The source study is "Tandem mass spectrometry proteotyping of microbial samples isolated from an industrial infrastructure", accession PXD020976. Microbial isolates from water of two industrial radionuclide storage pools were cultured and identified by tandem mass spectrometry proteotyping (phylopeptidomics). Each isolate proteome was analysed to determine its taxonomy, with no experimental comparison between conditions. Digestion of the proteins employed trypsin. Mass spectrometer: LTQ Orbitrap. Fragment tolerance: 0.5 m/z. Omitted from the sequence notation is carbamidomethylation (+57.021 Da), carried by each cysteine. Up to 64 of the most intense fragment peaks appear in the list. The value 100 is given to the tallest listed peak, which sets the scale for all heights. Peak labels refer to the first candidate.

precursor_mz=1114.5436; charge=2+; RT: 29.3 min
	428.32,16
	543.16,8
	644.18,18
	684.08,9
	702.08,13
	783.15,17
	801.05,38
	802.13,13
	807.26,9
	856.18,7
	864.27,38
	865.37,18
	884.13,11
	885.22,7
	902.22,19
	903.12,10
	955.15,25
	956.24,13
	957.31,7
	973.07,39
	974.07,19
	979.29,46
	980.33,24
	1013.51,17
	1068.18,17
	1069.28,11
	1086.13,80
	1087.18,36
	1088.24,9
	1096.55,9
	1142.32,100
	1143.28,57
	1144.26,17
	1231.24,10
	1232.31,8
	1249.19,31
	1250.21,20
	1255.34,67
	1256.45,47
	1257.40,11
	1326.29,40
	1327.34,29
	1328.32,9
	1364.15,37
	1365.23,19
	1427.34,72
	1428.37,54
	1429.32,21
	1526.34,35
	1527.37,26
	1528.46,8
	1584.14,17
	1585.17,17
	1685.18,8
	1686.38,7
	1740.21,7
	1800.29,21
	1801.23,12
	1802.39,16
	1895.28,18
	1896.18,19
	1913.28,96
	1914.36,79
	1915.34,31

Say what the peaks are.
ion	m/z
y5	543.16
y6 +T	644.18
y7 +Y	807.26
y8 +G	864.27
y9 +D	979.29
y10 +Y	1142.32
y11 +L	1255.34
y12 +A	1326.29
y13 +T	1427.34
y14 +V	1526.34
y19 2+	1013.51
b7	702.08
b8 +V	801.05
b9 +T	902.22
b10 +A	973.07
b11 +L	1086.13
b12 +Y	1249.19
b13 +D	1364.15
b7-H2O	684.08
b8-H2O	783.15
b9-H2O	884.13
b10-H2O	955.15
b11-H2O	1068.18
b12-H2O	1231.24
b8 isotope	802.13
y8 isotope	865.37
b9-H2O isotope	885.22
b9 isotope	903.12
b10-H2O isotope	956.24
b10 isotope	974.07
y9 isotope	980.33
b11-H2O isotope	1069.28
b11 isotope	1087.18
y10 isotope	1143.28
b12-H2O isotope	1232.31
b12 isotope	1250.21
y11 isotope	1256.45
y12 isotope	1327.34
b13 isotope	1365.23
y13 isotope	1428.37
y14 isotope	1527.37

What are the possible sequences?
MALGDDVVTALYDGYTDLPAK
Match confidence: very strong, 99%

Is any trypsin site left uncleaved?
No missed cleavages.

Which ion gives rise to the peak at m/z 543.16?
What appears at m/z 543.16 is y5, namely the last 5 residues (DLPAK), charge 1+.

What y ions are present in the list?
y5, y6, y7, y8, y9, y10, y11, y12, y13, y14 and y19.